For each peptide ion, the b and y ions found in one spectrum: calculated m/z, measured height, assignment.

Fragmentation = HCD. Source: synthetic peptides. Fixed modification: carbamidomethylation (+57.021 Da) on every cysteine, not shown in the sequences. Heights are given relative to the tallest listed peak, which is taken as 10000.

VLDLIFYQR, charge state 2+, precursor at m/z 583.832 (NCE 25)
175.119 (550) [y1]; 213.160 (4634) [b2]; 303.178 (648) [y2]; 307.158 (15) [y4++]; 328.187 (6616) [b3];
363.700 (88) [y5++]; 420.242 (110) [y6++]; 441.271 (3909) [b4]; 466.241 (2374) [y3]; 477.756 (41) [y7++];
534.298 (240) [y8++]; 554.355 (1114) [b5]; 613.309 (10000) [y4]; 701.423 (210) [b6]; 726.393 (5737) [y5];
839.477 (2240) [y6]; 864.487 (48) [b7]; 954.504 (9556) [y7]; 992.545 (24) [b8]; 1067.588 (912) [y8]

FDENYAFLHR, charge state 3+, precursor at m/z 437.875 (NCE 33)
156.593 (309) [y2++]; 175.119 (4316) [y1]; 213.135 (416) [y3++]; 263.103 (2023) [b2]; 286.669 (720) [y4++];
312.178 (4541) [y2]; 322.187 (452) [y5++]; 392.145 (558) [b3]; 403.719 (445) [y6++]; 425.262 (5610) [y3];
460.741 (304) [y7++]; 506.188 (1144) [b4]; 525.262 (111) [y8++]; 572.330 (10000) [y4]; 582.775 (356) [y9++];
643.367 (7007) [y5]; 669.251 (663) [b5]; 740.289 (187) [b6]; 806.431 (2542) [y6]; 920.474 (1169) [y7]

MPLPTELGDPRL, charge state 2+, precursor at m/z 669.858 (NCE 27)
132.102 (289) [y1]; 229.101 (502) [b2]; 342.185 (2632) [b3]; 385.256 (10000) [y3]; 499.269 (1177) [y9++];
540.285 (102) [b5]; 555.811 (430) [y10++]; 557.304 (211) [y5]; 604.338 (509) [y11++]; 782.412 (294) [b7];
799.431 (165) [y7]; 900.479 (249) [y8]; 954.460 (5391) [b9]; 997.531 (3538) [y9]; 1110.615 (591) [y10];
1207.668 (325) [y11]

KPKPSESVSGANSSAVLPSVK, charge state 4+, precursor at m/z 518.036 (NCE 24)
147.113 (367) [y1]; 215.637 (445) [y4++]; 226.155 (720) [b2]; 246.181 (160) [y2]; 272.179 (498) [y5++];
321.713 (1069) [y6++]; 333.213 (311) [y3]; 354.250 (163) [b3]; 356.861 (498) [b11+++]; 357.231 (692) [y7++];
377.708 (260) [b7++]; 394.875 (728) [b12+++]; 400.747 (586) [y8++]; 423.886 (1732) [b13+++]; 427.243 (1278) [b8++];
430.266 (9155) [y4]; 444.263 (280) [y9++]; 452.897 (126) [b14+++]; 470.759 (684) [b9++]; 476.576 (192) [b15+++];
499.269 (1974) [b10++]; 534.788 (4194) [b11++]; 543.350 (7153) [y5]; 547.293 (257) [b17+++]; 591.809 (6831) [b12++];
635.325 (3201) [b13++]; 641.678 (172) [b20+++]; 642.419 (10000) [y6]; 667.377 (185) [b6]; 678.841 (1676) [b14++];
713.456 (7515) [y7]; 714.360 (3855) [b15++]; 754.409 (212) [b7]; 763.894 (2074) [b16++]; 800.488 (2634) [y8];
820.436 (159) [b17++]; 853.478 (312) [b8]; 887.520 (648) [y9]; 1068.568 (166) [b11]

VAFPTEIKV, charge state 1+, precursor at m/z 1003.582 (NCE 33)
171.113 (2371) [b2]; 246.181 (5127) [y2]; 318.181 (2844) [b3]; 359.265 (2532) [y3]; 415.234 (702) [b4];
488.308 (1624) [y4]; 516.282 (832) [b5]; 645.324 (4058) [b6]; 686.408 (10000) [y6]; 758.408 (2646) [b7];
833.477 (3584) [y7]; 904.514 (1118) [y8]

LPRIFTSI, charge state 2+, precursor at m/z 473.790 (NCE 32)
132.102 (10000) [y1]; 211.144 (429) [b2]; 219.134 (9946) [y2]; 314.202 (277) [b5++]; 320.182 (578) [y3];
364.726 (266) [b6++]; 367.245 (2239) [b3]; 417.248 (454) [y7++]; 480.329 (1787) [b4]; 627.398 (5791) [b5];
728.445 (6890) [b6]; 736.435 (1759) [y6]; 815.477 (7827) [b7]; 833.488 (8433) [y7]

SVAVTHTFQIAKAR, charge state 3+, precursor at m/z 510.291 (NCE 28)
175.119 (842) [y1]; 187.108 (2249) [b2]; 223.148 (68) [y4++]; 246.156 (138) [y2]; 258.145 (1063) [b3];
357.213 (129) [b4]; 374.251 (306) [y3]; 445.288 (724) [y4]; 486.251 (94) [b9++]; 536.307 (1198) [y9++];
558.372 (369) [y5]; 586.830 (2542) [y10++]; 595.320 (211) [b6]; 636.365 (1736) [y11++]; 671.883 (10000) [y12++];
686.431 (227) [y6]; 721.417 (113) [y13++]; 833.499 (436) [y7]; 934.547 (618) [y8]; 971.495 (137) [b9];
1071.606 (70) [y9]

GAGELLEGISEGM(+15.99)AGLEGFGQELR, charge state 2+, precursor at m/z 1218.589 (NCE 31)
175.119 (2935) [y1]; 288.203 (2866) [y2]; 315.130 (2460) [b4]; 417.246 (1072) [y3]; 428.214 (3638) [b5];
541.298 (2428) [b6]; 602.326 (3386) [y5]; 670.341 (2321) [b7]; 727.362 (2764) [b8]; 749.394 (1554) [y6];
806.416 (7886) [y7]; 840.446 (2103) [b9]; 935.458 (4595) [y8]; 1105.564 (5391) [y10]; 1176.601 (5913) [y11];
1323.636 (1359) [y12]; 1331.615 (1432) [b14]; 1380.658 (5537) [y13]; 1509.700 (2715) [y14]; 1596.732 (10000) [y15];
1709.816 (1652) [y16]; 1766.838 (4465) [y17]; 1895.880 (1957) [y18]

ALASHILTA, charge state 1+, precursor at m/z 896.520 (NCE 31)
480.257 (8711) [b5]; 554.330 (961) [y5]; 593.341 (10000) [b6]; 706.425 (3528) [b7]; 807.472 (1048) [b8]

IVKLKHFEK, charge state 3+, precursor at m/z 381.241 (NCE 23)
147.113 (598) [y1]; 213.160 (1002) [b2]; 276.155 (191) [y2]; 280.645 (1163) [y4++]; 291.721 (155) [b5++];
341.255 (211) [b3]; 344.692 (112) [y5++]; 360.250 (149) [b6++]; 401.235 (695) [y6++]; 423.224 (701) [y3];
433.784 (69) [b7++]; 454.339 (242) [b4]; 465.282 (10000) [y7++]; 498.305 (360) [b8++]; 514.816 (9536) [y8++];
560.283 (984) [y4]; 582.434 (189) [b5]; 688.378 (573) [y5]; 801.462 (1394) [y6]; 929.557 (49) [y7]

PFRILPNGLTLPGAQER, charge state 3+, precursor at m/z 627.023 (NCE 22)
175.119 (203) [y1]; 329.169 (1919) [y6++]; 385.711 (394) [y7++]; 436.235 (148) [y8++]; 448.261 (410) [b8++];
504.803 (798) [b9++]; 555.327 (1875) [b10++]; 560.279 (554) [y5]; 611.869 (1027) [b11++]; 626.836 (10000) [y12++];
657.331 (5332) [y6]; 871.463 (650) [y8]; 1008.599 (231) [b9]; 1109.647 (187) [b10]; 1222.731 (282) [b11]

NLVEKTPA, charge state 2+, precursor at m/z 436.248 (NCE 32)
187.108 (10000) [y2]; 228.134 (6094) [b2]; 288.155 (4487) [y3]; 322.684 (518) [y6++]; 327.203 (2363) [b3];
379.226 (115) [y7++]; 416.250 (2003) [y4]; 456.245 (399) [b4]; 545.293 (3723) [y5]; 584.340 (101) [b5];
644.361 (2600) [y6]; 685.388 (806) [b6]; 757.445 (103) [y7]

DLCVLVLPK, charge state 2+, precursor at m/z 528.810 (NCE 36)
147.113 (1011) [y1]; 229.118 (1543) [b2]; 244.166 (10000) [y2]; 285.205 (42) [y5++]; 357.250 (3328) [y3];
389.149 (1797) [b3]; 414.754 (234) [y7++]; 456.318 (1232) [y4]; 488.217 (634) [b4]; 569.402 (3071) [y5];
601.301 (345) [b5]; 668.471 (2367) [y6]; 700.370 (65) [b6]; 828.501 (2317) [y7]